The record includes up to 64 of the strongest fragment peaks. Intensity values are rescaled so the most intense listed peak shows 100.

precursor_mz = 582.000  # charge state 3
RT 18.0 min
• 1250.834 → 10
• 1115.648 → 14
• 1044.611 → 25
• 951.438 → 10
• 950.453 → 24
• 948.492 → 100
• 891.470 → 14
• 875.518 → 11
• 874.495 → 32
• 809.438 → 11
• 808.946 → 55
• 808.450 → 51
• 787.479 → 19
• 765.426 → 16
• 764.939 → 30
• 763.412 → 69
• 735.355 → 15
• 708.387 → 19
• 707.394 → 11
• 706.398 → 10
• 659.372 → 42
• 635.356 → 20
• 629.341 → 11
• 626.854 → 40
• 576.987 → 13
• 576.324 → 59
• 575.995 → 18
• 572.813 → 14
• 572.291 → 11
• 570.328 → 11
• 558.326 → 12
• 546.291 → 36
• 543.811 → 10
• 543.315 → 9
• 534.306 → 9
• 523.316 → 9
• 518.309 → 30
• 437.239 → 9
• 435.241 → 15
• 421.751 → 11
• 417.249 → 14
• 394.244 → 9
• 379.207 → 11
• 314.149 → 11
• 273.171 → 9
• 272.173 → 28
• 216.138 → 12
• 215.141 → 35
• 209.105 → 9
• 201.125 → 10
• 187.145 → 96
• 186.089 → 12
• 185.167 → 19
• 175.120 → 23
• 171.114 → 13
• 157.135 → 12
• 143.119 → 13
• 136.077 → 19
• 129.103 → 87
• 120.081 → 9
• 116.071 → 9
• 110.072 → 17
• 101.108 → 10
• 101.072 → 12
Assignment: KSLYHAGISKIEIER
Certainty: 0.99
Other possibilities: none in contention
Formula: C78H130N22O23 | Matched intensity: 42% | Backbone bonds with an ion: 13 of 14 | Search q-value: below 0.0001 | From protein: Small ribosomal subunit protein uS3 (rpsC, A0A4P6HMI5) | Protein positions: 44-58 | Precursor neutral mass: 1742.978 Da | Order not fixed by the main ion series: I13-E14
Fragment annotation:
prec-NH3^3	576.324
y14^2+i	808.946
y14^2	808.450
y5	659.372
y11^2	626.854
y4	546.291
y7	874.495
y13^2	764.939
y9	1044.611
y1	175.120
y6	787.479
immonium Y	136.077
y12^2	708.387
prec-H2O^3	575.995
immonium H	110.072
y10	1115.648
y3	417.249
y10^2	558.326
b2	216.138
b7^2	379.207
b5	629.341
a1	101.108
b10^2	543.315
b10-H2O^2	534.306
y6^2	394.244
Likely also present: TLGQGATVYPR, 2+, precursor 581.82. Ions: b2 215.141, y2 272.173, y5 635.356, y6 706.398, y7 763.412, y8 891.470, y9 948.492

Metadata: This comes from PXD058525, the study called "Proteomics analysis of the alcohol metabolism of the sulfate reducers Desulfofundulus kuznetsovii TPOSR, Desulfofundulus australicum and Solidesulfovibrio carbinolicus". The sample: material: cells; genotype: wild type; treatment: electron donor: methanol; dose: 20 mM; medium: sulfate basal medium with cobalt and vitamin B12; time: mid-exponential phase. Protease: trypsin. Recorded with HCD fragmentation (instrument: Orbitrap Exploris 480).